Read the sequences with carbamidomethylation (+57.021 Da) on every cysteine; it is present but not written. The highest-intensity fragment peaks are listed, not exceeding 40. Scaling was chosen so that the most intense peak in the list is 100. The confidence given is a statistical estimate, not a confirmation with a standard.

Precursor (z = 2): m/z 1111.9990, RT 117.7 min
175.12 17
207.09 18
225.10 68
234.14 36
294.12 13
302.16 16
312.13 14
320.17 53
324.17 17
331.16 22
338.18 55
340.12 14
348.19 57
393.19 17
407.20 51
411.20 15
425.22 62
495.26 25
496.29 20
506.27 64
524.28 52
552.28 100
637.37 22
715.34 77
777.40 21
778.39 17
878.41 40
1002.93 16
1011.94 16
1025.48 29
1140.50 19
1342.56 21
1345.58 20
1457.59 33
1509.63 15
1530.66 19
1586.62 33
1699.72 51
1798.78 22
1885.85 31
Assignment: ISHSVLEDSDDFYYGFNSK (99%)
PTMs: none
Precursor mass error: +1.4 ppm
Explained intensity: 86%
Cleavages seen: 15 of 18
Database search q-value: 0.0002
Protein: Epoxide hydrolase (CELE_W01A11.1, Q23068)
Position in protein: 73-91
Protein's organism: Caenorhabditis elegans
Ions assigned:
175.12 17 n/a
207.09 18 int(SH-H2O)
225.10 68 int(SH)
234.14 36 y2
294.12 13 int(SHS-H2O)
302.16 16 n/a
312.13 14 int(SHS)
320.17 53 b3-H2O
324.17 17 int(HSV)
331.16 22 y3-NH3
338.18 55 b3
340.12 14 n/a
348.19 57 y3
393.19 17 n/a
407.20 51 b4-H2O
411.20 15 int(SHSV)
425.22 62 b4
495.26 25 y4
496.29 20 n/a
506.27 64 b5-H2O
524.28 52 b5
552.28 100 y5
637.37 22 b6
715.34 77 y6
777.40 21 n/a
778.39 17 n/a
878.41 40 y7
1002.93 16 y17-H2O++
1011.94 16 y17++
1025.48 29 y8
1140.50 19 y9
1342.56 21 y11
1345.58 20 b12
1457.59 33 y12
1509.63 15 n/a
1530.66 19 n/a
1586.62 33 y13
1699.72 51 y14
1798.78 22 y15
1885.85 31 n/a

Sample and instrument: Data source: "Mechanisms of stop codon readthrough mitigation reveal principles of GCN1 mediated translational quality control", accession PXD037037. The study covers Caenorhabditis elegans and Homo sapiens. Proteins were cut into peptides with trypsin. The fragmentation method was HCD, and the measurements were made on Q Exactive HF.